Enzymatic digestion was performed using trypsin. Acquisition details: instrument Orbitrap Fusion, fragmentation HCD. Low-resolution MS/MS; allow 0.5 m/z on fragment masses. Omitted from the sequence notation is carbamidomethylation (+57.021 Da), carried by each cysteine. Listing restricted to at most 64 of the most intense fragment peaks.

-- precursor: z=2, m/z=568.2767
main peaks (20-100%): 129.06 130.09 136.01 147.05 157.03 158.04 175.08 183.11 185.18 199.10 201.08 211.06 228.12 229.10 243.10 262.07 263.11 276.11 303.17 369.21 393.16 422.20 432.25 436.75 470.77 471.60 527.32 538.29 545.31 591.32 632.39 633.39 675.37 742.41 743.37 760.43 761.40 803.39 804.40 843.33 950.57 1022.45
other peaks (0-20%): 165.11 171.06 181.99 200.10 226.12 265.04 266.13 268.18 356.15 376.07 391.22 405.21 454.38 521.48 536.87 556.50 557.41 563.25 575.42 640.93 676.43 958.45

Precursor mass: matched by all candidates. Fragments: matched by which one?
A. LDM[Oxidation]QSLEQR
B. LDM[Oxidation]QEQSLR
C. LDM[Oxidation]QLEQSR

A, LDM[Oxidation]QSLEQR.

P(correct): 0.99
Ions assigned: [(157.03, "y1-H2O"), (175.08, "y1"), (201.08, "a2"), (211.06, "b2-H2O"), (229.10, "b2"), (303.17, "y2"), (376.07, "b3"), (432.25, "y3"), (454.38, "y7^2+"), (527.32, "y4-H2O"), (545.31, "y4"), (563.25, "a5"), (591.32, "b5"), (632.39, "y5"), (633.39, "y5 iso1"), (742.41, "y6-H2O"), (760.43, "y6"), (761.40, "y6 iso1"), (1022.45, "y8")]